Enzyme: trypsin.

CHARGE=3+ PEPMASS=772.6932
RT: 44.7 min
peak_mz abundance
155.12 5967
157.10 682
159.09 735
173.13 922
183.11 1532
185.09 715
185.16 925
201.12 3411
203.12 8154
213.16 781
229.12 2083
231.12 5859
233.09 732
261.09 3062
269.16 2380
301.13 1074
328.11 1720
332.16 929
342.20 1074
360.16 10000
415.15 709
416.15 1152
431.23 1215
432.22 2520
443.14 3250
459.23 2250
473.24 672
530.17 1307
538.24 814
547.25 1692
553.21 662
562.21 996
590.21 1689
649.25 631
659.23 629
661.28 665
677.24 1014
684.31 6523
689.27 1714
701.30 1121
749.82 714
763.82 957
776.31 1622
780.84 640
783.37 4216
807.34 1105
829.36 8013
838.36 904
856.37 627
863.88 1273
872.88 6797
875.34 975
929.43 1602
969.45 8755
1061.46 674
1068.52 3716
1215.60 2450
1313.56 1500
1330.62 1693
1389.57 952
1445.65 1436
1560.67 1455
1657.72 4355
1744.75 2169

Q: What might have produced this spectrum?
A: VMEVISPDDDFVWVHDYHL - secure

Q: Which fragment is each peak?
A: 269.16 y2 +HL, 432.22 y3 +Y, 547.25 y4 +D, 684.31 y5 +H, 783.37 y6 +V, 969.45 y7 +W, 1068.52 y8 +V, 1215.60 y9 +F, 1330.62 y10 +D, 1445.65 y11 +D, 1560.67 y12 +D, 780.84 y12^2, 1657.72 y13 +P, 829.36 y13^2, 1744.75 y14 +S, 872.88 y14^2, 929.43 y15^2 +I, 231.12 b2 +VM, 360.16 b3 +E, 459.23 b4 +V, 863.88 y14-H2O^2, 203.12 a2, 332.16 a3, 431.23 a4, 157.10 internal-SP-CO, 173.13 internal-IS-CO, 183.11 internal-IS-H2O, 185.09 internal-SP, 185.16 internal-VI-CO, 201.12 internal-IS, 213.16 internal-VI, 229.12 internal-EV, 233.09 internal-ME-CO, 261.09 internal-ME, 301.13 internal-YH, 328.11 internal-PDD, 342.20 internal-EVI, 415.15 internal-SPDD, 416.15 internal-HDY, 443.14 internal-PDDD, 473.24 internal-MEVI, 538.24 internal-WVHD, 553.21 internal-HDYH, 590.21 internal-PDDDF, 689.27 internal-PDDDFV, 159.09 imm. W

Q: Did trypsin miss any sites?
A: It has none.

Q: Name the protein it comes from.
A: Alpha,alpha-trehalose-phosphate synthase [UDP-forming] 5 (TPS5, O23617), residues 191 to 209.

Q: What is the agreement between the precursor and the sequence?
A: The calculated value is m/z 772.6929, and the resulting error is +0.4 ppm.